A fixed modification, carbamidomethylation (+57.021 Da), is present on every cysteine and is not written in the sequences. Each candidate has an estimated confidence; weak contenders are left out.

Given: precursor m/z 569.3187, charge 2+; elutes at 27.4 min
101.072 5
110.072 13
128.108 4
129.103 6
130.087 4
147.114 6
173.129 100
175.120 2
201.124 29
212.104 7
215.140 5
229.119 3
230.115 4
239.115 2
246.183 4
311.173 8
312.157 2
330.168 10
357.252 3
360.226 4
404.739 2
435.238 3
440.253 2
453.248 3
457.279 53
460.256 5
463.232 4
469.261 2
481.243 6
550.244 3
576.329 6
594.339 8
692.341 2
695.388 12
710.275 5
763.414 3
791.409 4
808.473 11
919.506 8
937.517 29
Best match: TVELTHPNVK (prob. 99%)
Modified residues: none; Molecular formula: C50H84N14O16; Mass error: +3.4 ppm; Intensity explained: 87%; Cleavages seen: 8 of 9; Species: Homo sapiens; Measured neutral mass: 1136.623 Da; Order not fixed by the main ion series: T1-V2
Assignments: y1+ 147.114 | y2+ 246.183 | y3+ 360.226 | y4+ 457.279 | y5+ 594.339 | y6+ 695.388 | y7+ 808.473 | y7++ 404.739 | y8+ 937.517 | y8++ 469.261 | b2+ 201.124 | b3+ 330.168 | y1-H2O+ 129.103 | y1-NH3+ 130.087 | y4-NH3+ 440.253 | y8-H2O+ 919.506 | y8-H2O++ 460.256 | b3-H2O+ 312.157 | a2+ 173.129 | internal PN 212.104 | internal LT 215.140 | internal VE 229.119 | internal TH 239.115 | internal PNV 311.173 | internal ELTH 481.243 | H immonium 110.072

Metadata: The sample was taken from Homo sapiens. Sample details: clinical group: histologically normal; time: adult; material: heart; extract: basic reversed-phase peptide fractionation; method: basic reversed-phase fractionation, LTQ Orbitrap Velos; fraction: 18. Fragmentation mode: HCD.